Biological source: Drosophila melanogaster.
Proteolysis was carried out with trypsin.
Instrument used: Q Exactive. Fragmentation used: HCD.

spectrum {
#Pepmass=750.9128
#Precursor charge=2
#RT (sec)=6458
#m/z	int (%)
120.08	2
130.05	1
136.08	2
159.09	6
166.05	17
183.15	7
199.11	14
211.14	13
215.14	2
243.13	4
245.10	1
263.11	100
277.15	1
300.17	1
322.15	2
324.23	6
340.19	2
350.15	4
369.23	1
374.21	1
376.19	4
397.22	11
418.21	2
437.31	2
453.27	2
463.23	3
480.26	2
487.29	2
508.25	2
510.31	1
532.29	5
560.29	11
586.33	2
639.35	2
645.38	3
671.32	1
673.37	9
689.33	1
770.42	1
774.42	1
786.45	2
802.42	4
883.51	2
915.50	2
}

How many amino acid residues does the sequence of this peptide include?
It contains 12 residues.

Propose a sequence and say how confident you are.
  IEPLWYLPIIPM[Oxidation] | near certain, 98%

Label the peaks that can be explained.
166.05 [y1], 263.11 [y2], 376.19 [y3], 586.33 [y5], 243.13 [b2], 340.19 [b3], 453.27 [b4], 639.35 [b5], 802.42 [b6], 915.50 [b7], 199.11 [y2-CH4SO], 245.10 [y2-H2O], 215.14 [a2], 774.42 [a6], 183.15 [int(PL-CO)], 211.14 [int(PL)], 277.15 [int(YL)], 300.17 [int(LW)], 324.23 [int(LPI)], 350.15 [int(WY)], 374.21 [int(YLP)], 397.22 [int(PLW)], 437.31 [int(LPII)], 463.23 [int(LWY)], 487.29 [int(YLPI)], 560.29 [int(PLWY)], 673.37 [int(PLWYL)], 136.08 [imm(Y)], 159.09 [imm(W)]

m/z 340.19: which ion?
m/z 340.19 is due to b3, that is, the first 3 residues (IEP), charge 1+.